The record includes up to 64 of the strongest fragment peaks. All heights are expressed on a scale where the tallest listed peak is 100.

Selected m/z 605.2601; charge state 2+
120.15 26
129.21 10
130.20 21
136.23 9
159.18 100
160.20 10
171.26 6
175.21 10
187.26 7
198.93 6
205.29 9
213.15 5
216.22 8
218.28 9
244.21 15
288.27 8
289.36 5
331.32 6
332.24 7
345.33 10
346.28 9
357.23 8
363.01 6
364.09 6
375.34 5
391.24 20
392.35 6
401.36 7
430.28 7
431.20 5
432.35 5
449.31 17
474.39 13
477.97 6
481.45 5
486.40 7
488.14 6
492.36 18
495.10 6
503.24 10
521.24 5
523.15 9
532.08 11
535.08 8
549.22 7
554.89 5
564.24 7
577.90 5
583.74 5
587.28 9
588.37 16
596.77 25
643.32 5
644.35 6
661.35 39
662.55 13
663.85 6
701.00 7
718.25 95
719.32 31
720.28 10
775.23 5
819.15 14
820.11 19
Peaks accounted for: y1 +R 175.21; y3 +C(cam)N 449.31; y4 +D 564.24; y5 +P 661.35; y5^2 331.32; y6 +G 718.25; y8^2 +WT 503.24; y9^2 +G 532.08; b2 +FG 205.29; b3 +W 391.24; b4 +T 492.36; b5 +G 549.22; y5-18 643.32; y5-17 644.35; b2-18 187.26; immonium W 159.18; b3 isotope 392.35; y5 isotope 662.55; y6 isotope 719.32
Leading candidate: FGWTGPDC(cam)NR
Posterior probability: 99%
Share of listed intensity explained: 51%; Bonds covered: 8 of 9

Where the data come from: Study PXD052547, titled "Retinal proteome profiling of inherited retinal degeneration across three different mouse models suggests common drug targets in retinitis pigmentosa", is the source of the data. The sample comes from Mus musculus. Experimental condition: material: retina; genotype: RhoP23H/WT heterozygous; health: retinitis pigmentosa model (autosomal dominant). Digestion was done with trypsin. Which instrument and fragmentation? Orbitrap Fusion Lumos and HCD. Low-resolution MS/MS; allow 0.5 m/z on fragment masses.